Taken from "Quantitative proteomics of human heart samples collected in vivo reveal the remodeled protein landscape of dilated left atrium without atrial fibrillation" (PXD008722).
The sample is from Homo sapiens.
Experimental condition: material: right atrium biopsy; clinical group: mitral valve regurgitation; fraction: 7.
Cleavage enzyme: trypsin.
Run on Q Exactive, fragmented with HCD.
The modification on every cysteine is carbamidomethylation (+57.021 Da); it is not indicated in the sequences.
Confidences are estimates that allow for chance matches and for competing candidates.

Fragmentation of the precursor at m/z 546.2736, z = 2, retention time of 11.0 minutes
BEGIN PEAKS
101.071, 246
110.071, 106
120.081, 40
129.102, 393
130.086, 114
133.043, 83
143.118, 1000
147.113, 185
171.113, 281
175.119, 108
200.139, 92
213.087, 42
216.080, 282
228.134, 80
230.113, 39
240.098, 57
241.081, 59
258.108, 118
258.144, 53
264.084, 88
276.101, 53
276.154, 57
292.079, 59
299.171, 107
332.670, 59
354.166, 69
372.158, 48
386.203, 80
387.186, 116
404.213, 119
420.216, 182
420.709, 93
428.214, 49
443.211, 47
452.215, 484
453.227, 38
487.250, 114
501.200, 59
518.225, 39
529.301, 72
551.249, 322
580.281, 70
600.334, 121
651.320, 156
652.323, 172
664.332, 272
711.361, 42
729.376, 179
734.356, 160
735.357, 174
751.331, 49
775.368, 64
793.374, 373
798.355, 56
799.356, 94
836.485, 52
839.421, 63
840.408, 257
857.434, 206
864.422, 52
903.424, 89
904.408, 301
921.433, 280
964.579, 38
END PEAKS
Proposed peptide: AVQEIM(ox)QEK
Match confidence: 0.99
Chemical formula: C45H78N12O17S; Cleavages seen: 7 of 8; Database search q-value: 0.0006; Source protein: Trifunctional purine biosynthetic protein adenosine-3 (GART, P22102); Position in protein: 170-178; Species: Homo sapiens; Neutral mass: 1090.533 Da; Order not shown by the fragments: A1-V2
Marked peaks: {"101.071": "immonium Q", "129.102": "y1-H2O", "130.086": "y1-NH3", "143.118": "a2", "147.113": "y1", "171.113": "b2", "200.139": "internal VQ-CO", "228.134": "internal VQ", "230.113": "internal QE-CO", "240.098": "internal QE-H2O", "258.108": "internal QE", "258.144": "y2-H2O", "276.101": "internal M(ox)Q", "276.154": "y2", "299.171": "b3", "332.670": "y5++", "386.203": "y3-H2O", "387.186": "y3-NH3", "404.213": "y3", "428.214": "b4", "452.215": "y7-H2O++", "487.250": "y4-CH4SO", "518.225": "internal QEIM(ox)", "551.249": "y4", "600.334": "y5-CH4SO", "664.332": "y5", "729.376": "y6-CH4SO", "775.368": "y6-H2O", "793.374": "y6", "857.434": "y7-CH4SO", "903.424": "y7-H2O", "904.408": "y7-NH3", "921.433": "y7"}